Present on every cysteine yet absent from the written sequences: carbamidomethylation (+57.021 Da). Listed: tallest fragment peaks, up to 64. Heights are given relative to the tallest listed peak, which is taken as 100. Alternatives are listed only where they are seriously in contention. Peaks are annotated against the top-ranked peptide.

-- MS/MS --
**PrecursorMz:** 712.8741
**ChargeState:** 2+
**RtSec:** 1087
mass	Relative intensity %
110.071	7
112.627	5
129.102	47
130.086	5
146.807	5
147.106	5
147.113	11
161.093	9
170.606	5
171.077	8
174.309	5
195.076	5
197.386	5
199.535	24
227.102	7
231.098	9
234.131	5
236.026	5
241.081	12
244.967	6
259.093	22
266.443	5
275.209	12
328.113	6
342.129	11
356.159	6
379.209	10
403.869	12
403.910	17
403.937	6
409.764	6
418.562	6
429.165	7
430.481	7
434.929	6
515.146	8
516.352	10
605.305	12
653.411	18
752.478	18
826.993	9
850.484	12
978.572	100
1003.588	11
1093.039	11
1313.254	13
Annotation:
- 110.07: immonium H
- 129.10: y1-H2O
- 130.09: y1-NH3
- 147.11: y1
- 227.10: internal-PE
- 231.10: a2
- 241.08: b2-H2O
- 259.09: b2
- 275.21: y2
- 342.13: b3-H2O
- 379.21: internal-VHAA
- 429.17: b4-H2O
- 516.35: y5
- 605.31: internal-PEVHAA
- 653.41: y6
- 752.48: y7
- 978.57: y9
Proposed sequence: EETSPEVHAAVKK (near certain, 99%)
Modified residues: none
Elemental formula: C61H101N17O22
Theoretical neutral mass: 1423.7307 Da
Share of listed intensity explained: 58%
Bonds covered: 7 of 12
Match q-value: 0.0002
From protein: Putative heterogeneous nuclear ribonucleoprotein (A0A3Q0KF16)
Location: 93-105
Taxon: Schistosoma mansoni
Neutral mass: 1423.734 Da

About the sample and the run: The sample was obtained from Schistosoma mansoni. Adult worms perfused from mice at 45 days, fixed in RNAlater, microdissected; sonicated, RapiGest denaturation, reduction/alkylation, trypsin digestion; nano-LC-MS/MS DDA on Q Exactive HF, Orbitrap Fusion (CID/HCD) or Q Exactive (geLC). Sample details: material: esophageal fragment; time: adult, 45 days after mouse infection. Enzymatic digestion was performed using trypsin.